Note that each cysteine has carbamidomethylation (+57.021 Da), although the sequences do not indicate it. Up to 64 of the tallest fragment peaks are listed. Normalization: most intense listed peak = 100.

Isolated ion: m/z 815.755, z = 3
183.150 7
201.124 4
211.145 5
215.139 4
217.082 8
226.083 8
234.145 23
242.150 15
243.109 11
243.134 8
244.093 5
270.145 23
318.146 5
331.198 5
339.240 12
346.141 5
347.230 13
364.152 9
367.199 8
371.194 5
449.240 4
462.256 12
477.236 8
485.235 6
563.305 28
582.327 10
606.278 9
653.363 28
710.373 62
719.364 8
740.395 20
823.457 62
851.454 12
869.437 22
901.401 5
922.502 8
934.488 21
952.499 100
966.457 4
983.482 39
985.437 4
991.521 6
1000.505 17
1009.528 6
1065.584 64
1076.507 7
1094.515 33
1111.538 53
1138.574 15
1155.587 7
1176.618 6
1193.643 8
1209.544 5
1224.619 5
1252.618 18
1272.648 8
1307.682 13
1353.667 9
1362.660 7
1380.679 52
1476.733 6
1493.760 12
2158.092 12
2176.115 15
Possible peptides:
#1 [Formyl]-QIPLKNEASENQLEIFTDISK [fairly high, 85%]
Modifications: formylation on the N-terminus; Matched intensity: 73%; Backbone bonds with an ion: 14 of 20; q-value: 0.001; Source protein: Nucleoporin NUP82 (NUP82, P40368); Protein positions: 513-533; Neutral mass: 2444.243 Da; Stretches of unproven order: Q1-I2, L4-A8, S20-K21
Fragment annotation:
183.150 7 internal IP-CO
201.124 4 internal IS
211.145 5 internal IP
215.139 4 internal LE-CO
217.082 8 internal SE
226.083 8 internal NE-H2O
234.145 23 y2+
242.150 15 a2+
243.109 11 internal NQ
243.134 8 internal LE
244.093 5 internal NE
270.145 23 b2+
318.146 5 unassigned
331.198 5 unassigned
339.240 12 internal PLK
346.141 5 internal FTD-H2O
347.230 13 y3+
364.152 9 internal FTD
367.199 8 b3+
371.194 5 internal QLE
449.240 4 unassigned
462.256 12 y4+
477.236 8 internal IFTD
485.235 6 internal ENQL
563.305 28 y5+
582.327 10 internal PLKNE
606.278 9 unassigned
653.363 28 internal PLKNEA
710.373 62 y6+
719.364 8 unassigned
740.395 20 unassigned
823.457 62 y7+
851.454 12 unassigned
869.437 22 unassigned
901.401 5 unassigned
922.502 8 b8+
934.488 21 y8-H2O+
952.499 100 y8+
966.457 4 unassigned
983.482 39 unassigned
985.437 4 unassigned
991.521 6 b9-H2O+
1000.505 17 unassigned
1009.528 6 b9+
1065.584 64 y9+
1076.507 7 unassigned
1094.515 33 unassigned
1111.538 53 unassigned
1138.574 15 b10+
1155.587 7 unassigned
1176.618 6 y10-NH3+
1193.643 8 y10+
1209.544 5 unassigned
1224.619 5 a11+
1252.618 18 b11+
1272.648 8 unassigned
1307.682 13 y11+
1353.667 9 unassigned
1362.660 7 b12-H2O+
1380.679 52 b12+
1476.733 6 b13-NH3+
1493.760 12 b13+
2158.092 12 y19-H2O+
2176.115 15 y19+

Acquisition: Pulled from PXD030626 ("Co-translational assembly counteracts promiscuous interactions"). The specimen is from Saccharomyces cerevisiae. The study asks whether structural motifs in yeast nucleoporins drive co-translational assembly of nuclear pore subcomplexes. Quantitative mass spectrometry of StrepII-tagged Nsp1 pull-downs compared complex composition between Nup57 wild-type and Nup57 mutant strains (alpha-beta domain deletion and CCS1 chimeras with Nup82). Conditions of this sample: material: affinity pull-down eluate. Digestion was done with trypsin. Run on Orbitrap Fusion Lumos. Fragments with a clear isotope pattern were recalculated as singly charged ions.